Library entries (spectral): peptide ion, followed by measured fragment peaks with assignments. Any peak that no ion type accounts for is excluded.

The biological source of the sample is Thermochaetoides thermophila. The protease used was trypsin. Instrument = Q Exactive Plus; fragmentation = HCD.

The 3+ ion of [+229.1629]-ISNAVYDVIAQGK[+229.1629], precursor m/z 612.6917
> (992.523 1.000) b7+
> (632.391 0.682) y4+
> (615.365 0.653) b4+
> (714.433 0.649) b5+
> (433.296 0.645) y2+
> (561.354 0.470) y3+
> (1091.591 0.365) b8+
> (745.477 0.208) y5+
> (376.275 0.207) y1+
> (544.328 0.201) b3+
> (279.097 0.198) YD internal
> (136.075 0.175) imm Y
> (230.170 0.118) tag ion
> (877.495 0.093) b6+
> (378.164 0.070) VYD internal
> (308.186 0.062) y4-NH3++
> (343.253 0.040) b1+
> (272.667 0.040) y3-NH3++
> (597.354 0.035) b4-H2O+
> (686.439 0.032) a5+
> (1204.668 0.032) b9+
> (587.367 0.030) a4+
> (187.107 0.030) DV-CO internal
> (598.341 0.030) b4-NH3+
> (185.128 0.028) IA internal
> (200.103 0.027) AQ internal
> (543.344 0.027) y3-H2O+
> (728.450 0.025) y5-NH3+
> (281.181 0.025) y3++
> (1275.707 0.024) b10+
> (959.574 0.024) y7+
> (157.133 0.021) IA-CO internal
> (844.542 0.020) y6+
> (1063.593 0.020) a8+
> (185.164 0.020) VI-CO internal
> (215.102 0.017) DV internal
> (430.285 0.015) b2+
> (251.101 0.015) YD-CO internal
> (213.159 0.014) VI internal
> (1123.632 0.013) y8+ 13C
> (316.698 0.013) y4++
> (1122.634 0.013) y8+
> (697.408 0.012) b5-NH3+
Chance of being right: 99%

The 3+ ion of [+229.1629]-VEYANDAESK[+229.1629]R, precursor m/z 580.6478
> (410.247 1.000) y5++
> (921.451 0.563) b6+
> (230.170 0.251) tag ion
> (706.353 0.239) y10++
> (458.280 0.194) b2+
> (574.977 0.179) precursor-NH3+++
> (621.343 0.174) b3+
> (692.381 0.170) b4+
> (310.207 0.162) y3++
> (175.119 0.160) y1+
> (641.832 0.160) y9++
> (602.381 0.129) y3-NH3+
> (329.238 0.109) b1+
> (574.645 0.088) precursor-H2O+++
> (731.423 0.077) y4-NH3+
> (806.423 0.074) b5+
> (301.243 0.073) a1+
> (1121.528 0.060) b8+
> (819.486 0.051) y5+
> (560.300 0.046) y8++
> (992.487 0.040) b7+
> (136.075 0.039) imm Y
> (697.347 0.035) y10-H2O++
> (515.349 0.033) y2-NH3+
> (467.761 0.032) y6++
> (904.424 0.032) b6-NH3+
> (1119.600 0.030) y8+
> (1048.557 0.029) y7+
> (802.461 0.029) y5-NH3+
> (619.410 0.028) y3+
> (374.728 0.025) y4++
> (593.350 0.025) a3+
> (516.269 0.024) y7-NH3++
> (112.087 0.024) imm R-NH3
> (445.294 0.024) SK[+229.1629] internal
> (301.114 0.023) AND internal
> (1411.688 0.022) y10+
> (1282.651 0.022) y9+
> (230.077 0.022) ND internal
> (430.284 0.021) a2+
> (917.492 0.020) y6-NH3+
> (401.735 0.018) y5-NH3++
> (158.092 0.017) y1-NH3+
> (201.086 0.017) AE internal
> (748.449 0.016) y4+
> (524.780 0.015) y7++
> (1031.527 0.015) y7-NH3+
> (1208.560 0.013) b9+
Chance of being right: 99%